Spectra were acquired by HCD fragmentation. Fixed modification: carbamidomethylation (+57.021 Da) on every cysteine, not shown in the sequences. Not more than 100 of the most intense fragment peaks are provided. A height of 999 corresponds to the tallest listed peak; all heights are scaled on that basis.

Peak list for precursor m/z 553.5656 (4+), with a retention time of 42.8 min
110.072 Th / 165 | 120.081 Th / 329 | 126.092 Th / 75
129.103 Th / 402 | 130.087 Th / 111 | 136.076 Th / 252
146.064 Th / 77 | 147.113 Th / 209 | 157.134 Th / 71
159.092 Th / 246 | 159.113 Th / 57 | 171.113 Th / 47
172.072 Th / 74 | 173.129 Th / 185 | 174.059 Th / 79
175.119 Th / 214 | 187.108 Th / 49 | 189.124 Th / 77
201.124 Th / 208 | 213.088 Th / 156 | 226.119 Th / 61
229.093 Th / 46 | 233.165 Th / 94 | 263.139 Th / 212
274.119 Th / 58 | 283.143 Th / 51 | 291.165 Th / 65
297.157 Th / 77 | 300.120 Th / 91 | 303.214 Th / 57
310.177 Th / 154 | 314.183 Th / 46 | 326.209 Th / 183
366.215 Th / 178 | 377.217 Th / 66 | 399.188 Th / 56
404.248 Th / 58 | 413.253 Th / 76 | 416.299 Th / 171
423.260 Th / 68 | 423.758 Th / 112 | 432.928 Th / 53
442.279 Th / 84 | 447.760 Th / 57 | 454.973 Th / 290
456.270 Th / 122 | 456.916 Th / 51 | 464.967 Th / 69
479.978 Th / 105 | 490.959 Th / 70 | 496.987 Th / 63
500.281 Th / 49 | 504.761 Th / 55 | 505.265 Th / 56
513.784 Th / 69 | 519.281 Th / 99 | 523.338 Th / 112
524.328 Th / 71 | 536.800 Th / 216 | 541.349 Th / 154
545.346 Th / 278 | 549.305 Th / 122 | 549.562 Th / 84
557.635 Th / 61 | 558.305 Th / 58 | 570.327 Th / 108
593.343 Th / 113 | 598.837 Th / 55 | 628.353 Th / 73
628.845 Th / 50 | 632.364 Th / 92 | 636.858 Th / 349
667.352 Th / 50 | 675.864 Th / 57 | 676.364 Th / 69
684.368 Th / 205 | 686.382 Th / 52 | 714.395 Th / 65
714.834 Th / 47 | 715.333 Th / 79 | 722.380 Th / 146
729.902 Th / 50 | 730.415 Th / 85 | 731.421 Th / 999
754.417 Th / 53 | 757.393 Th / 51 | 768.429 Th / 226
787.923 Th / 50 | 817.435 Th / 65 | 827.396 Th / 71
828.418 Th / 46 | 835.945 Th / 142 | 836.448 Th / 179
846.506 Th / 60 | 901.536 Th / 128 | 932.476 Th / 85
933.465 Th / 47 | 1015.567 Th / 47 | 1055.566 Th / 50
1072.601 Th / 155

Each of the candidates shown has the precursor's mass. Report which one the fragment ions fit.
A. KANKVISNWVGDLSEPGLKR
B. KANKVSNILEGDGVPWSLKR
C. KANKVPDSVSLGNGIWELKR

Candidate C: KANKVPDSVSLGNGIWELKR.

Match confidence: 99%
Matched peaks:
y1	175.119
y2	303.214
y3	416.299
y4	545.346
y5	731.421
y5^2+	366.215
y7	901.536
y8	1015.567
y9	1072.601
y9^2+	536.800
y10^2+	593.343
y11^2+	636.858
y13^2+	729.902
y15^2+	835.945
y15^3+	557.635
b3	314.183
b4	442.279
b5	541.349
b7^2+	377.217
b10^2+	513.784
b11^2+	570.327
b12^2+	598.837
b14^2+	684.368
y5-NH3	714.395
y9-NH3	1055.566
b3-NH3	297.157
b5-H2O	523.338
b10-NH3^2+	505.265
b14-NH3^2+	675.864
parent-NH3^4+	549.305
internal SV-CO	159.113
internal LG	171.113
internal GN	172.072
internal SL-CO	173.129
internal SV	187.108
internal SL	201.124
internal PD	213.088
internal GNG	229.093
internal PDS	300.120
internal VPDS	399.188
internal ANKV	413.253
W immonium	159.092
parent-NH3^4+ iso1	549.562
b14-NH3^2+ iso1	676.364
y15^2+ iso1	836.448